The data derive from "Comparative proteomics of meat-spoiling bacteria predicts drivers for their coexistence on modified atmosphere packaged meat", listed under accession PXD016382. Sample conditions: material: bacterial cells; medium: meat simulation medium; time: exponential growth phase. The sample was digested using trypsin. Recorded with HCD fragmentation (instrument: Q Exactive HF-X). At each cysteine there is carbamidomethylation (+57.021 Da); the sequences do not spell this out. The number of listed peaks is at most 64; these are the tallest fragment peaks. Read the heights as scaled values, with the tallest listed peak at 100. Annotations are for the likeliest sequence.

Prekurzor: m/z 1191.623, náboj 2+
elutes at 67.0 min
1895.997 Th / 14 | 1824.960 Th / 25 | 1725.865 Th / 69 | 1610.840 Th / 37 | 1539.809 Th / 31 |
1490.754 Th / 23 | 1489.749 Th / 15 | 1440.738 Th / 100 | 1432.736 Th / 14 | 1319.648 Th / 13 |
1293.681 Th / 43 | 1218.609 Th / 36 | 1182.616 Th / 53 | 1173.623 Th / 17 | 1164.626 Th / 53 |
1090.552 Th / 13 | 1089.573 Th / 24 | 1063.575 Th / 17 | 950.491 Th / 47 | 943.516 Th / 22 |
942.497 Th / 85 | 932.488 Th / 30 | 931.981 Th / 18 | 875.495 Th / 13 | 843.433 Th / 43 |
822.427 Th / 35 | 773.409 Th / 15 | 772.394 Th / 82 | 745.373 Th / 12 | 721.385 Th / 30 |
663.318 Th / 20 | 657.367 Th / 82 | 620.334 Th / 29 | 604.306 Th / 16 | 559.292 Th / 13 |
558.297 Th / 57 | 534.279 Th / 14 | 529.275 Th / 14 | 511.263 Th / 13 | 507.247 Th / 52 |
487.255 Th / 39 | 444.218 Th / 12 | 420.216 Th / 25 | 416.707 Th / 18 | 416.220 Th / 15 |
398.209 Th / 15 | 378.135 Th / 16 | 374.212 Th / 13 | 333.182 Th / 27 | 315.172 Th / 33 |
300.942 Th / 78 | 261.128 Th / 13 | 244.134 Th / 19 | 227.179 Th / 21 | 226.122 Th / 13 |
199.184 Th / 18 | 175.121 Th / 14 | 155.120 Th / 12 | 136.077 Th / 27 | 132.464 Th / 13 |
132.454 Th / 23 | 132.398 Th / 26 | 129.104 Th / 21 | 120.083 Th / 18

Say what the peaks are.
m/z 333.18: y3
m/z 420.22: y4
m/z 507.25: y5
m/z 620.33: y6
m/z 721.39: y7
m/z 822.43: y8
m/z 950.49: y9
m/z 1063.58: y10
m/z 1164.63: y11
m/z 1293.68: y12
m/z 1440.74: y13
m/z 1539.81: y14
m/z 1610.84: y15
m/z 1725.87: y16
m/z 1824.96: y17
m/z 1896.00: y18
m/z 244.13: b2
m/z 315.17: b3
m/z 416.22: b4
m/z 487.26: b5
m/z 558.30: b6
m/z 657.37: b7
m/z 772.39: b8
m/z 843.43: b9
m/z 942.50: b10
m/z 1089.57: b11
m/z 1218.61: b12
m/z 1319.65: b13
m/z 1432.74: b14
m/z 129.10: y1-H2O
m/z 932.49: y9-H2O
m/z 226.12: b2-H2O
m/z 398.21: b4-H2O
m/z 1182.62: precursor-H2O^2+
m/z 120.08: imm F

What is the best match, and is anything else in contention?
1. KDATAAVDAVFETIQTTLSSGEK 99%

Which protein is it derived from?
DNA-binding protein HU (RAK27_17515, A0AAW9KA31, Carnobacterium maltaromaticum), residues 20 to 42.

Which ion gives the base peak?
The signal at m/z 1440.738 is annotated y13: the last 13 residues (FETIQTTLSSGEK), charge 1+.

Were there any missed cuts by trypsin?
Missed cleavage count: 1; located after K1.